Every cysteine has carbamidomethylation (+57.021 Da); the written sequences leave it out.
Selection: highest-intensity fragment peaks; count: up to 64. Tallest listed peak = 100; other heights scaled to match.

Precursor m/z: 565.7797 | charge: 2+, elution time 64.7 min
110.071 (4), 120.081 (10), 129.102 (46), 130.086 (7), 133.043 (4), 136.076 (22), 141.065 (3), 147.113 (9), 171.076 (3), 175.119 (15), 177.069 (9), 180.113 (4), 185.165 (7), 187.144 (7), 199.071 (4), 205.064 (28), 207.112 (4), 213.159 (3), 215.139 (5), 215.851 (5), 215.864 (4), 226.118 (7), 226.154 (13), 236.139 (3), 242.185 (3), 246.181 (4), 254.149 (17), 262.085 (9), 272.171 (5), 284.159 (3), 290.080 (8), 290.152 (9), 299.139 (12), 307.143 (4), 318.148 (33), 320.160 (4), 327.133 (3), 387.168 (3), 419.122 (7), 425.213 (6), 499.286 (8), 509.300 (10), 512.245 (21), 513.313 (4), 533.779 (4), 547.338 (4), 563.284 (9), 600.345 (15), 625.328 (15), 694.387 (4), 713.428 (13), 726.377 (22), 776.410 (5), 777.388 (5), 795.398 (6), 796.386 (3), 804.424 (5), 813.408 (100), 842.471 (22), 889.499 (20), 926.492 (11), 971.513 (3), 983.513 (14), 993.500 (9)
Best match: M[+15.9949]GISTISSYR (very high)
Modified residues: oxidation on M1; Chemical formula: C47H79N13O17S; Calculated mass: 1129.5438 Da; Precursor mass error: +1.0 ppm; Matched intensity: 51%; Bond coverage: 8 of 9; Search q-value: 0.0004; Observed mass: 1129.545 Da; Order taken from the database: S8-Y9
Peak labels: 136.076 (imm. Y), 141.065 (b2-CH4SO), 175.119 (y1), 177.069 (a2), 187.144 (int. TI-CO), 205.064 (b2), 215.139 (int. TI), 254.149 (b3-CH4SO), 290.152 (a3), 318.148 (b3), 387.168 (b4-H2O), 425.213 (y3), 512.245 (y4), 533.779 (p-CH4SO^2), 625.328 (y5), 726.377 (y6), 795.398 (y7-H2O), 796.386 (y7-NH3), 813.408 (y7), 926.492 (y8), 983.513 (y9)

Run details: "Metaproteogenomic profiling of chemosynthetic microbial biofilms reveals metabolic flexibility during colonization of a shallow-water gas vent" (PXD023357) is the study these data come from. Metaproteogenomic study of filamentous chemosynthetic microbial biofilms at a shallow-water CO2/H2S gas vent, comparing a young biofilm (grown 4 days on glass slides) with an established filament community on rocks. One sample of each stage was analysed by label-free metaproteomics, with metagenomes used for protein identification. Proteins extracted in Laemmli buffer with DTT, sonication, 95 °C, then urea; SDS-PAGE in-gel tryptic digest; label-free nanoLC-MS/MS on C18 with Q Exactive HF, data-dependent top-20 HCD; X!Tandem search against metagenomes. Digested with trypsin.